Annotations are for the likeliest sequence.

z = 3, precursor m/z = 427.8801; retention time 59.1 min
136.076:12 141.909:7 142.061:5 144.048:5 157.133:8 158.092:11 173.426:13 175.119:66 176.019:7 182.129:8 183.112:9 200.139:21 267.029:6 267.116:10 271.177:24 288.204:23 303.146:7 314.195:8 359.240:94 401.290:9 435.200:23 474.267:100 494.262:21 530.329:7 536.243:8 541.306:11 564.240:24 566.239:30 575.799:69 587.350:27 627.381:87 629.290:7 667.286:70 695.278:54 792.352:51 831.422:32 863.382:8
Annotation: imm(Y) 136.076, y1-17 158.092, y1 175.119, a2 267.116, y2-17 271.177, y2 288.204, y3 359.240, int. YRD 435.200, y4 474.267, y8(2+) 494.262, int. YRDE 564.240, b4 566.239, y9(2+) 575.799, y5 587.350, a5 667.286, b5 695.278, y7 831.422
Possible identities:
1) MYRDELDALR, secure, 99%
Modifications: none
Chemical formula: C54H88N16O18S
Monoisotopic mass: 1280.6183 Da
Share of listed intensity explained: 70%
Cleavages seen: 9 of 9
Source protein: Girdin (CCDC88A, Q3V6T2)
Protein positions: 307-316
Measured neutral mass: 1280.618 Da

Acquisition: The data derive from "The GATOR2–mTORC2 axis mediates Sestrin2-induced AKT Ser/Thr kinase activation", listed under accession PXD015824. The sample under study is from Homo sapiens. Sample details: strain: HepG2; material: cell lysate; extract: anti-Flag pull-down; time: 24 h after adenovirus. Digestion was done with trypsin. The spectra come from Orbitrap Fusion, and fragmentation was by HCD.